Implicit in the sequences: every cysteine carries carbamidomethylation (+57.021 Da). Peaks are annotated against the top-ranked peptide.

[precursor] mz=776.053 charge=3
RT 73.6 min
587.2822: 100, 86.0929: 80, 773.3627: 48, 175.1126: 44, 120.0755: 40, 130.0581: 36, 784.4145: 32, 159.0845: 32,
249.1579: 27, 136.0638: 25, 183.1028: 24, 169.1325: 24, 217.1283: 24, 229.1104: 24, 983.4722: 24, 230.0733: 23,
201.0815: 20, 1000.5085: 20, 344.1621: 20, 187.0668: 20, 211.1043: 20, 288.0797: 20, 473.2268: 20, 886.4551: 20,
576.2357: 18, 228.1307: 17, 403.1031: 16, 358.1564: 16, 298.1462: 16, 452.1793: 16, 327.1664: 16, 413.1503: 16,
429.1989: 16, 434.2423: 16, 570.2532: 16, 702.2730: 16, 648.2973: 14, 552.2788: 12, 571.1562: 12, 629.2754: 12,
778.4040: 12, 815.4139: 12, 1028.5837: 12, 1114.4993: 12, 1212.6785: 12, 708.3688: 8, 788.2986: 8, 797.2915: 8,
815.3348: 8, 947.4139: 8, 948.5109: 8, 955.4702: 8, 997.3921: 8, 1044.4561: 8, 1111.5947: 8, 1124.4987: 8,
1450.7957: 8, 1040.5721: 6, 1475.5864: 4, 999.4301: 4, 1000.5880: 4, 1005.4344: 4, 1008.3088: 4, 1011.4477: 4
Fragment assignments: 175.1126 (y(1)) | 288.0797 (int(DDG)) | 298.1462 (int(PEA)) | 344.1621 (y(3)-NH3) | 570.2532 (y(5)-NH3) | 587.2822 (y(5)) | 629.2754 (b(6)) | 773.3627 (y(6)) | 815.3348 (b(8)) | 886.4551 (y(7)) | 983.4722 (y(8)-NH3) | 1000.5085 (y(8)) | 1114.4993 (b(11)) | 1212.6785 (y(10))
Top hit: LIDDGDDAVAEVLNLWPEADR
Estimated probability: 0.90
Other candidates: nothing close
PTMs: none; Chemical formula: C101H156N26O37; Calculated mass: 2325.1125 Da; Matched intensity: 31%; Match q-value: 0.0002; Stretches of unproven order: L1-D6, D7-A8, V9-E11, V12-L13, P17-D20

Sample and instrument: Phosphopeptide enrichment by HAMMOC (hydroxy acid-modified metal oxide chromatography) followed by LC-MS/MS; some runs analyse a precipitate fraction. Enzyme used for proteolysis: trypsin.